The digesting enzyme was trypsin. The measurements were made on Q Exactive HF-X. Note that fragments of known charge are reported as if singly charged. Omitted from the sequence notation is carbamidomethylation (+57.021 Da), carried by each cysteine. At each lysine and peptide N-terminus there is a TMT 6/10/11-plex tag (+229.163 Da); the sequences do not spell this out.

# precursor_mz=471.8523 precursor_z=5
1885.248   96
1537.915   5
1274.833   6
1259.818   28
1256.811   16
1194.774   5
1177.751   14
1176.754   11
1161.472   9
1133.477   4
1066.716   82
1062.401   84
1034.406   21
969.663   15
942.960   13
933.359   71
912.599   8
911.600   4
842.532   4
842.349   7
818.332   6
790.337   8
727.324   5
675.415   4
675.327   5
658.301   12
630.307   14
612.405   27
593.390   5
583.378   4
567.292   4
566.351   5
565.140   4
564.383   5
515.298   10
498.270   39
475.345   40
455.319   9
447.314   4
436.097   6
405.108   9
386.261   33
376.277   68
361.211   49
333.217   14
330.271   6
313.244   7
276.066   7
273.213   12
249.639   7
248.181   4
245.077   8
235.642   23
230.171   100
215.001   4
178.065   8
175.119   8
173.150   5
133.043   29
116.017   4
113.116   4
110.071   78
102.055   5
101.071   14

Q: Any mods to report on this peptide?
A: No, none.

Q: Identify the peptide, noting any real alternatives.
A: MHCCDEVQPKHVK
ID confidence: high, 99%
Close rivals: none found

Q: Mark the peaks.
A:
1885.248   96 [none]
1537.915   5 [y9]
1274.833   6 [none]
1259.818   28 [none]
1256.811   16 [none]
1194.774   5 [y6]
1177.751   14 [y6-NH3]
1176.754   11 [none]
1161.472   9 [b7]
1133.477   4 [a7]
1066.716   82 [y5]
1062.401   84 [b6]
1034.406   21 [a6]
969.663   15 [y4]
942.960   13 [none]
933.359   71 [b5]
912.599   8 [none]
911.600   4 [none]
842.532   4 [none]
842.349   7 [none]
818.332   6 [b4]
790.337   8 [a4]
727.324   5 [none]
675.415   4 [none]
675.327   5 [none]
658.301   12 [b3]
630.307   14 [a3]
612.405   27 [y3]
593.390   5 [none]
583.378   4 [QPK internal]
567.292   4 [none]
566.351   5 [none]
565.140   4 [CCDE internal]
564.383   5 [none]
515.298   10 [none]
498.270   39 [b2]
475.345   40 [y2]
455.319   9 [PK internal]
447.314   4 [none]
436.097   6 [CCD internal]
405.108   9 [CDE internal]
386.261   33 [none]
376.277   68 [y1]
361.211   49 [b1]
333.217   14 [a1]
330.271   6 [none]
313.244   7 [none]
276.066   7 [CD internal]
273.213   12 [none]
249.639   7 [b2++]
248.181   4 [none]
245.077   8 [DE internal]
235.642   23 [none]
230.171   100 [intact tag]
215.001   4 [none]
178.065   8 [none]
175.119   8 [none]
173.150   5 [none]
133.043   29 [Imm-C(cam)]
116.017   4 [none]
113.116   4 [none]
110.071   78 [Imm-H]
102.055   5 [Imm-E]
101.071   14 [Imm-Q]

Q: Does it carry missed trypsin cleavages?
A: The chain stayed uncut after K10, which makes 1.

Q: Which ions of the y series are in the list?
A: y1, y2, y3, y4, y5, y6 and y9.

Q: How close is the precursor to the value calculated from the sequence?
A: The m/z should be 471.8526 in theory, so the error is -0.6 ppm.